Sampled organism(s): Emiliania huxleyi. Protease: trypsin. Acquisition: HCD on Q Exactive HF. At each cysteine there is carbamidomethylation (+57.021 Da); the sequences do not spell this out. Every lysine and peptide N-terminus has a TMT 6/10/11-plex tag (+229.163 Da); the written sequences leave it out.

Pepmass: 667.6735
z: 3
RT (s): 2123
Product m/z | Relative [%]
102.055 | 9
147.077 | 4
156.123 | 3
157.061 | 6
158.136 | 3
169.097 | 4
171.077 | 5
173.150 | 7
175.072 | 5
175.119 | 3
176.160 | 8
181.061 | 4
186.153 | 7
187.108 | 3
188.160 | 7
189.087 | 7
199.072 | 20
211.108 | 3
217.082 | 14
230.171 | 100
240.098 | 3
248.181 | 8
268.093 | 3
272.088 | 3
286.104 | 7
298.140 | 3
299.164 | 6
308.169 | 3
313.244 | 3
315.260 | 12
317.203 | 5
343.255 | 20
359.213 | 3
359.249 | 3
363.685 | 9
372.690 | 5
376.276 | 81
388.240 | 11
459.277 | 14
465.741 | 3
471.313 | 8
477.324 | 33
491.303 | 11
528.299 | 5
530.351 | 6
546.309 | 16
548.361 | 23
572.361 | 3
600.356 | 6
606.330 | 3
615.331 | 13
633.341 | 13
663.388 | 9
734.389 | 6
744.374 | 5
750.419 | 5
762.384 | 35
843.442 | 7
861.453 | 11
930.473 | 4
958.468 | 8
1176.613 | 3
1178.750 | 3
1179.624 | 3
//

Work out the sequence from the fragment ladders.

Precursor m/z = 667.6735, charge = 3+, neutral mass = 1999.999 Da.

y series, read from the C-terminus, starting from water plus a proton (19.018):
y1 376.276: +357.258 = K(+229.16)
y2 477.324: +101.048 = T
y3 548.361: +71.037 = A
y4 663.388: +115.027 = D
y5 750.419: +87.031 = S
What remains between the final y ion and the whole peptide (MH+)? 1250.59 = residues not identified by this step

The b ladder begins at 1.007 (a proton) and is read from the N-terminus:
b1 317.203: +316.196 = S with the terminal +229.16
b2 388.240: +71.037 = A
b3 459.277: +71.037 = A
b4 546.309: +87.032 = S
b5 633.341: +87.032 = S
b6 762.384: +129.043 = E
b7 861.453: +99.069 = V

Across the two ladders, b 861.453 to the complement of y 750.419: 390.14 = residues not identified by this step

Putting the steps together: SAASSEV[390.14]SDATK. This is not a full sequence.

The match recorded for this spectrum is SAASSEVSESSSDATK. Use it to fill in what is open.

390.14 Da is SESS, whose residues add up to 390.139.
Peptide mass: 1999.995 Da (calculated).

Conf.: 0.99
Peak annotations: 102.055 = immonium E | 147.077 = internal-SS-28 | 157.061 = internal-SS-18 | 169.097 = internal-VS-18 | 175.072 = internal-SS | 187.108 = internal-VS | 189.087 = internal-SE-28 | 199.072 = internal-SE-18 | 217.082 = internal-SE | 230.171 = intact tag | 317.203 = b1 | 359.249 = y1-17 | 376.276 = y1 | 388.240 = b2 | 459.277 = b3 | 477.324 = y2 | 528.299 = b4-18 | 530.351 = y3-18 | 546.309 = b4 | 548.361 = y3 | 615.331 = b5-18 | 633.341 = b5 | 663.388 = y4 | 734.389 = a6 | 744.374 = b6-18 | 750.419 = y5 | 762.384 = b6 | 843.442 = b7-18 | 861.453 = b7 | 930.473 = b8-18